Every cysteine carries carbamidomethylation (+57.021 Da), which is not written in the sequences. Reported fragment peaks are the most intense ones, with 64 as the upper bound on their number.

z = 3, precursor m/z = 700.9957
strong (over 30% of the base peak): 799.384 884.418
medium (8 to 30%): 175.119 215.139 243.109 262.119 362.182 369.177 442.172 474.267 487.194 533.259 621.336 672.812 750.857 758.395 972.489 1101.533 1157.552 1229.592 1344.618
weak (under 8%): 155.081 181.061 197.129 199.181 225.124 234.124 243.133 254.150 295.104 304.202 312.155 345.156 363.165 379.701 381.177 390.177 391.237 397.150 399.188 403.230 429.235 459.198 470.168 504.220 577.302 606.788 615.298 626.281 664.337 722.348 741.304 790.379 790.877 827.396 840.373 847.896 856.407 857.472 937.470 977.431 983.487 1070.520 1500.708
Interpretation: AGNFNPGVDQEDVHFAVER
Probability: 0.99
Modified residues: none; Formula: C91H133N27O31; Calculated monoisotopic mass: 2099.9661 Da; Matched intensity: 60%; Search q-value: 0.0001; Source protein: Argininosuccinate lyase (argH, P73257); Location: 73-91; Organism: Synechocystis sp.; Order taken from the database: A1-N3, V17-E18
Peak identities: [(175.119, "y1 +R"), (403.230, "y3 +VE"), (474.267, "y4 +A"), (621.336, "y5 +F"), (758.395, "y6 +H"), (379.701, "y6++"), (429.235, "y7++ +V"), (972.489, "y8 +D"), (1101.533, "y9 +E"), (1229.592, "y10 +Q"), (615.298, "y10++"), (1344.618, "y11 +D"), (672.812, "y11++"), (722.348, "y12++ +V"), (1500.708, "y13 +G"), (750.857, "y13++"), (799.384, "y14++ +P"), (856.407, "y15++ +N"), (243.109, "b3 +AGN"), (390.177, "b4 +F"), (504.220, "b5 +N"), (606.788, "y10-NH3++"), (790.379, "y14-H2O++"), (790.877, "y14-NH3++"), (847.896, "y15-NH3++"), (487.194, "b5-NH3"), (362.182, "a4"), (155.081, "internal-PG"), (234.124, "internal-NF-CO"), (254.150, "internal-PGV"), (262.119, "internal-NF"), (369.177, "internal-PGVD"), (626.281, "internal-PGVDQE")]
Probable second peptide in the scan: EISSVGYSGELMK (2+, m/z 700.34): b2 243.133, y3 391.237, y5 577.302, y6 664.337, y7 827.396, y8 884.418, y9 983.487, y10 1070.520, y11 1157.552

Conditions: The biological source of the sample is Synechocystis sp. PCC 6803 substr. GT-I. Sample conditions: strain: PCC 6803 substrain GT-I; material: cells; medium: BG-11; setting: turbidostat photobioreactor, artificial day-night light regime, 7% CO2. The digesting enzyme was trypsin. MS/MS on Q Exactive HF, fragmentation by HCD.